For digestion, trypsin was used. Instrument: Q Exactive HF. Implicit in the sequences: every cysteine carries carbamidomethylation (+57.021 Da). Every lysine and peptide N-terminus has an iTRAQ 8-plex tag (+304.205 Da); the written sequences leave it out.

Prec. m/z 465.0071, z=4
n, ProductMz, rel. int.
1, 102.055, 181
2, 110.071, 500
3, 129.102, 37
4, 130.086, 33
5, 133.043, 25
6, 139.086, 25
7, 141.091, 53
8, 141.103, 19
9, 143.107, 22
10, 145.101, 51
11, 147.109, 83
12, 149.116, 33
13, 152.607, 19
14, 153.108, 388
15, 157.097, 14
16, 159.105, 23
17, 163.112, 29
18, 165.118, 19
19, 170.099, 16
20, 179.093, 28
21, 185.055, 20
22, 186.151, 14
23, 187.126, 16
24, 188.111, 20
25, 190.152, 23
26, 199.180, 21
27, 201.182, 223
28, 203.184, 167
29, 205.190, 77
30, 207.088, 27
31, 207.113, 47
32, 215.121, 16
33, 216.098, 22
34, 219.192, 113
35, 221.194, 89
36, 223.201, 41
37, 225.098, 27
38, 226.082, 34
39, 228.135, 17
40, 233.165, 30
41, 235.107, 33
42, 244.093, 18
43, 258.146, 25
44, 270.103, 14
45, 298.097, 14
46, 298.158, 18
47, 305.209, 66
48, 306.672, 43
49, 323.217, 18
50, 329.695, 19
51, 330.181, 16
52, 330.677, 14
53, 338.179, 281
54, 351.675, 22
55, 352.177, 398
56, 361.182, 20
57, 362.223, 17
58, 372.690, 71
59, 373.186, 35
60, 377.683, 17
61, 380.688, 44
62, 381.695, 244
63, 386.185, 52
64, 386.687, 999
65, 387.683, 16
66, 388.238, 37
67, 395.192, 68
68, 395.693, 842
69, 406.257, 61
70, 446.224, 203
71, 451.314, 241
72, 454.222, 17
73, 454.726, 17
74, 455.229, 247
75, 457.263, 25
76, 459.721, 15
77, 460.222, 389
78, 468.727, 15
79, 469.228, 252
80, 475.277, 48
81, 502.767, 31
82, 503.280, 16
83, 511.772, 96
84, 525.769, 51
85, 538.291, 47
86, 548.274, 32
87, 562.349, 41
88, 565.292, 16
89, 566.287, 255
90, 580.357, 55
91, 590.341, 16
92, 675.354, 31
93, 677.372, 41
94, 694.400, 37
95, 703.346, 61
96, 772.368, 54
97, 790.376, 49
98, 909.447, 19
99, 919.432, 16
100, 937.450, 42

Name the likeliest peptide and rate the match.
1) TCHSFIINEK	99%

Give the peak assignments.
imm(E) = 102.055, imm(H) = 110.071, imm(C(cam)) = 133.043, internal HS-H2O = 207.088, internal SF-CO = 207.113, internal NE-CO = 216.098, internal HS = 225.098, internal NE-H2O = 226.082, internal IN = 228.135, internal SF = 235.107, internal NE = 244.093, internal CH-CO = 270.103, internal CH = 298.097, tag ion = 305.209, b3(2+) = 352.177, b4-H2O(2+) = 386.687, b4(2+) = 395.693, b1 = 406.257, y1 = 451.314, b5-H2O(2+) = 460.222, b5(2+) = 469.228, b6(2+) = 525.769, a2 = 538.291, b2-H2O = 548.274, y2-H2O = 562.349, b2 = 566.287, y2 = 580.357, a3 = 675.354, y3-NH3 = 677.372, y3 = 694.400, b3 = 703.346, b4-H2O = 772.368, b4 = 790.376, a5 = 909.447, b5-H2O = 919.432, b5 = 937.450

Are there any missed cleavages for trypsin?
The peptide contains none.